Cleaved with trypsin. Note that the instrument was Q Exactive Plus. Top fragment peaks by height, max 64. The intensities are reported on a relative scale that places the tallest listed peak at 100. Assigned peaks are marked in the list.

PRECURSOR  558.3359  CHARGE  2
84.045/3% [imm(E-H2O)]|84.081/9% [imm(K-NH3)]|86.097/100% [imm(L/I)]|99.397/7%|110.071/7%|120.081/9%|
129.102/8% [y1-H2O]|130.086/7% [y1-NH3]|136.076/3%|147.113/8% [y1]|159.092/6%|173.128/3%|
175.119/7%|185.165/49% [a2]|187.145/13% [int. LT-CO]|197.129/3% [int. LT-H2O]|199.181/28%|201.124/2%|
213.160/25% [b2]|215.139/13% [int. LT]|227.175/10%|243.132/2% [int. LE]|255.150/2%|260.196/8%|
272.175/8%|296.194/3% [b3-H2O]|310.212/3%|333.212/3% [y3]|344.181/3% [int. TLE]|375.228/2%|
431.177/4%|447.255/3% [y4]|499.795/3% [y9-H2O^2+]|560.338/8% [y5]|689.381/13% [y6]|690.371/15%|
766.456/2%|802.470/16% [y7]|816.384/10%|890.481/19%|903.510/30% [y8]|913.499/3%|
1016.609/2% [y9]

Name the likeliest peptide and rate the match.
1. VLTLELNSVK | 0.99

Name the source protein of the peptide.
GRIP and coiled-coil domain-containing protein 2 (gcc2.S, A0A1L8H8N7), residues 1100 to 1109 (other genes whose proteins hold it: 1).

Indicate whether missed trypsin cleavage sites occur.
None were missed.